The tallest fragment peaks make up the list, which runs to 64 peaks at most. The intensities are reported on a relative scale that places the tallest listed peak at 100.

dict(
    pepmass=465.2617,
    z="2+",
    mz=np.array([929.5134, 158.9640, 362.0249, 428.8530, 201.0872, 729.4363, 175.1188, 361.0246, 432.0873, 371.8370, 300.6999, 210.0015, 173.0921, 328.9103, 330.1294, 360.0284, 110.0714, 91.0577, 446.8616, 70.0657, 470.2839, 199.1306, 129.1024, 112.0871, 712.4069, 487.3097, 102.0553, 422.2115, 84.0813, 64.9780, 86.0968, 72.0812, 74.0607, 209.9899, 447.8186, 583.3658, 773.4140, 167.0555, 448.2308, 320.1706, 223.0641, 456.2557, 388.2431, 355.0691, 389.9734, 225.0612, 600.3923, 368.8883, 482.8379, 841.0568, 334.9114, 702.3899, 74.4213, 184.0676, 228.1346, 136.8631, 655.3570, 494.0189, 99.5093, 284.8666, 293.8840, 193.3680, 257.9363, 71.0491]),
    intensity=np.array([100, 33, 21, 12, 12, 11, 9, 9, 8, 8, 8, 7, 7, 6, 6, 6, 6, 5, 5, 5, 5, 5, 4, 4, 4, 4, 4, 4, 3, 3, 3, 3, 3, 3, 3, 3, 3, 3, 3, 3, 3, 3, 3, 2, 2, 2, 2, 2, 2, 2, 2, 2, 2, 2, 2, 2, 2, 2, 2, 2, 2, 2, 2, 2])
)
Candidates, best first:
1. AEELVGRR, very high, 99%
Formula: C38H68N14O13
Monoisotopic mass: 928.5090 Da
Mass error: -0.2 ppm
Explained intensity: 47%
Cleavages seen: 5 of 7
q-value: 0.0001
Observed mass: 928.509 Da
Order not shown by the fragments: A1-E2, G6-R7
What each peak is:
imm(V) 72.0812
imm(L/I) 86.0968
imm(E) 102.0553
imm(R-NH3) 112.0871
a2 173.0921
y1 175.1188
b2 201.0872
y5^2 300.6999
b3 330.1294
y3 388.2431
p-H2O^2 456.2557
y4-NH3 470.2839
y4 487.3097
y5-NH3 583.3658
y5 600.3923
y6-NH3 712.4069
y6 729.4363
p 929.5134

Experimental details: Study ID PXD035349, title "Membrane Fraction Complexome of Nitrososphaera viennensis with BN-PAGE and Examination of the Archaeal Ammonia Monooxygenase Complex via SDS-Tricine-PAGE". In terms of species, the sample is from Nitrososphaera viennensis EN76. Proteins were proteolysed with trypsin. The experiment used Q Exactive HF as its mass spectrometer. Fragment peaks have been charge-reduced to 1+ wherever their charge could be determined.